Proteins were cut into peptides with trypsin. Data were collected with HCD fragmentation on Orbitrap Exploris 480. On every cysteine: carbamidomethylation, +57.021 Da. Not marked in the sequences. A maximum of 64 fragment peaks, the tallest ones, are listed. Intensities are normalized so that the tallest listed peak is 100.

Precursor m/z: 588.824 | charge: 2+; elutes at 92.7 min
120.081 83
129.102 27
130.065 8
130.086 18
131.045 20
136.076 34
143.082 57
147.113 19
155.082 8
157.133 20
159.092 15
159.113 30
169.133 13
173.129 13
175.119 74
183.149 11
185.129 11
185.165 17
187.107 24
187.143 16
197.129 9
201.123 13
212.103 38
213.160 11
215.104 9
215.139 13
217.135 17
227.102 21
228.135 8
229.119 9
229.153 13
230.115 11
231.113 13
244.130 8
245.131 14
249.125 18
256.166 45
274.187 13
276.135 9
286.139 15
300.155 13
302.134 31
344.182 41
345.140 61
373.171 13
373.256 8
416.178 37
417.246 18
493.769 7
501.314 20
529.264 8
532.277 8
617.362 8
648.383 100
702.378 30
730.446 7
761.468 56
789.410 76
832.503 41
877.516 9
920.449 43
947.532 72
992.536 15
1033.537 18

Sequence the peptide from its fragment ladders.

Converting the precursor at m/z 588.824 (2+) to neutral mass gives 1175.633 Da.

We read the y series from the C-terminus, starting from water plus a proton (19.018):
y1 175.119: +156.101 = R
y2 274.187: +99.068 = V
y3 373.256: +99.069 = V
y4 501.314: +128.058 = Q
y5 648.383: +147.069 = F
y6 761.468: +113.085 = L/I
y7 832.503: +71.035 = A
y8 947.532: +115.029 = D
Remaining mass between the last y ion and MH+: 229.11 = possibly Q + T

The b ions, taken from the N-terminus, build up from a proton (1.007):
b1 131.045: +130.038 = S with the terminal +43.01
b2 230.115: +99.070 = V
b3 345.140: +115.025 = D
b4 416.178: +71.038 = A
b5 529.264: +113.086 = L/I

Sequence matched: [Carbamyl]-SVDAIFQVVR (theoretical mass 1175.630 Da). Telling L from I takes more than these masses.

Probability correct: 90%
Annotated peaks: y1 at 175.119 | y2 at 274.187 | y3 at 373.256 | y4 at 501.314 | y5 at 648.383 | y6 at 761.468 | y7 at 832.503 | y8 at 947.532 | b1 at 131.045 | b2 at 230.115 | b3 at 345.140 | b4 at 416.178 | b5 at 529.264 | b2-H2O at 212.103 | int(AI-CO) at 157.133 | int(AI) at 185.129 | int(VD-CO) at 187.107 | int(VD) at 215.104 | int(QV) at 228.135 | int(FQ) at 276.135 | int(VDA) at 286.139 | int(DAI) at 300.155 | imm F at 120.081